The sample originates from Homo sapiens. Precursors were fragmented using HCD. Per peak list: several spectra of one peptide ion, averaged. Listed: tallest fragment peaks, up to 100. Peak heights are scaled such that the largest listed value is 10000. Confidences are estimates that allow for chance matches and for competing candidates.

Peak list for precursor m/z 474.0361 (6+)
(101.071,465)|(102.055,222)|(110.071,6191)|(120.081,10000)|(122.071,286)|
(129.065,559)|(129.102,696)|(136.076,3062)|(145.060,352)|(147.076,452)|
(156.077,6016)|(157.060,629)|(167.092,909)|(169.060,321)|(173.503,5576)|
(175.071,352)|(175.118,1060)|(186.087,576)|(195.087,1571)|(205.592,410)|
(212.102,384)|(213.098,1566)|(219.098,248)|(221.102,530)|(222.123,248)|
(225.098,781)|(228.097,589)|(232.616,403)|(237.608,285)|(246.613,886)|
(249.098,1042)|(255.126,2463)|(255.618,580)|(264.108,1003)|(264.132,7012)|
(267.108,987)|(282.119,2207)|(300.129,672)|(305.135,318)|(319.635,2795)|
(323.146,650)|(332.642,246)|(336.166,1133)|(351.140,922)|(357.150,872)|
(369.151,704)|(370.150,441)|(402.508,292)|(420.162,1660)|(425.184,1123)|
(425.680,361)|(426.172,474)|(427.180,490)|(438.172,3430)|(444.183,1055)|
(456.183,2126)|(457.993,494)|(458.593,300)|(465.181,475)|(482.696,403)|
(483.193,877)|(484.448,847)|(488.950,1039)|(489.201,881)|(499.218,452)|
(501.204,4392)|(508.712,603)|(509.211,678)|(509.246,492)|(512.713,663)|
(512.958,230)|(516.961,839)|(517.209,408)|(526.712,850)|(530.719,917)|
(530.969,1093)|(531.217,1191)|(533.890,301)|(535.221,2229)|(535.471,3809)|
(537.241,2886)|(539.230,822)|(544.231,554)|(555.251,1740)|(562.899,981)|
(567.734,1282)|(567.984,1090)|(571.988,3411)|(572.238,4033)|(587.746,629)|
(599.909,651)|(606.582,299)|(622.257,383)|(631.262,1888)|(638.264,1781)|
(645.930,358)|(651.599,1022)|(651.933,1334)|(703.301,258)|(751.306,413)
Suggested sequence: SGHSSVFGQHESGSGHSSAYSQHGSGSGH (99%)
Formula: C115H163N41O45
Cleavages seen: 20 of 28
Protein match: Hornerin (HRNR, Q86YZ3)
Species: Homo sapiens
Assigned peaks: Imm-F = 120.08; Imm-H = 110.07; y(1)+ = 156.08; y(6)+ = 501.20; b(5)-H2O+ = 438.17; Imm-Y = 136.08; b(6)-H2O+ = 537.24; y(7)++ = 319.64; y(11)-H2O++ = 535.22; b(3)+ = 282.12; b(5)+ = 456.18; y(13)++ = 631.26; y(7)+ = 638.26; b(6)+ = 555.25; y(2)-H2O+ = 195.09; y(2)+ = 213.10; y(20)+++ isotope = 651.93; y(5)+ = 444.18; internal-HE-H2O = 249.10; y(20)+++ = 651.60; b(3)-H2O+ = 264.11; internal-HE = 267.11; y(18)+++ = 562.90; b(4)-H2O+ = 351.14; y(6)-H2O+ = 483.19; y(4)+ = 357.15; internal-HS = 225.10; b(4)+ = 369.15; y(10)++ isotope = 509.21; y(3)+ = 300.13; internal-GQH = 323.15; internal-SS-H2O = 157.06; y(12)++ = 587.75; y(10)++ = 508.71; internal-GQ = 186.09; y(11)++ = 544.23; y(9)++ = 427.18; y(5)-H2O+ = 426.17; Imm-Q = 101.07; internal-SS-CO = 147.08; y(13)-H2O++ = 622.26; internal-SS = 175.07; b(2)+ = 145.06; y(17)+++ = 533.89; Imm-E = 102.06